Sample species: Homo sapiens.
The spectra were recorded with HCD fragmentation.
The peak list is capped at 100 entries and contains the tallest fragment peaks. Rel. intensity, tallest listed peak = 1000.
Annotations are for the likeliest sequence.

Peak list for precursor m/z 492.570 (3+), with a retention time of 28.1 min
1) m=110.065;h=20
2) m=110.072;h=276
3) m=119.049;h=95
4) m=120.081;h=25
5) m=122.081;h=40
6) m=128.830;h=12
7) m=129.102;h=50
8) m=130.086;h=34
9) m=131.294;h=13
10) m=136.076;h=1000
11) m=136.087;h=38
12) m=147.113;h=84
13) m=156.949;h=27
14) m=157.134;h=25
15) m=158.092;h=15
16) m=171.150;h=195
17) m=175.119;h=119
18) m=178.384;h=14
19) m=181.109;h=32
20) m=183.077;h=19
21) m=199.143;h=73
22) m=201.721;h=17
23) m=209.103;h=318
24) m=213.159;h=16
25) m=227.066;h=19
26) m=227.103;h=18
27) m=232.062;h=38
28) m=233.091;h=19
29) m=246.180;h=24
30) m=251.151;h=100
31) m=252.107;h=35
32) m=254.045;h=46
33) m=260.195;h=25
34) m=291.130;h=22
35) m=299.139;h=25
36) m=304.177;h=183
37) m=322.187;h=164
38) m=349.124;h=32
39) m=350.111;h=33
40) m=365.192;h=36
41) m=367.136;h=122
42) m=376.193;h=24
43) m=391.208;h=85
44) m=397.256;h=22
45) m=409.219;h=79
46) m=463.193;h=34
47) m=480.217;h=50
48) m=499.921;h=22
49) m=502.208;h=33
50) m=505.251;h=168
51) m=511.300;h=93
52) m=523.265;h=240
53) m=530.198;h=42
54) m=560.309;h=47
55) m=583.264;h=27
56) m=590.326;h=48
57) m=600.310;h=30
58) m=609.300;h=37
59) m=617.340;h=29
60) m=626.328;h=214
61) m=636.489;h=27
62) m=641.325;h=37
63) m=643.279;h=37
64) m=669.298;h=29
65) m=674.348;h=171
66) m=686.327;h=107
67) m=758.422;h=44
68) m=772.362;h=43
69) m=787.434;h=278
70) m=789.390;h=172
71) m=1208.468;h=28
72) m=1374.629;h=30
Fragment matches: 147.113 [y1] | 260.195 [y2] | 397.256 [y3] | 511.300 [y4] | 626.328 [y5] | 789.390 [y6] | 209.103 [b2] | 322.187 [b3] | 409.219 [b4] | 523.265 [b5] | 686.327 [b6] | 129.102 [y1-H2O] | 130.086 [y1-NH3] | 609.300 [y5-NH3] | 772.362 [y6-NH3] | 304.177 [b3-H2O] | 391.208 [b4-H2O] | 505.251 [b5-H2O] | 669.298 [b6-NH3] | 181.109 [a2] | 251.151 [int. HL] | 252.107 [int. NH] | 365.192 [int. NHL] | 367.136 [int. DNH] | 480.217 [int. DNHL] | 530.198 [int. YDNH] | 110.072 [immonium H] | 136.076 [immonium Y]
Putative peptide: HAISNYYDNHLK as its M+1 isotope (fairly high)
Elemental formula: C66H95N19O20
Monoisotopic mass: 1473.7001 Da
Share of listed intensity explained: 66%
From protein: Exonuclease 3'-5' domain-containing protein 2 (EXD2, Q9NVH0)
Taxon: Homo sapiens
Neutral mass: 1474.688 Da (M+1 peak)
Order not shown by the fragments: H1-A2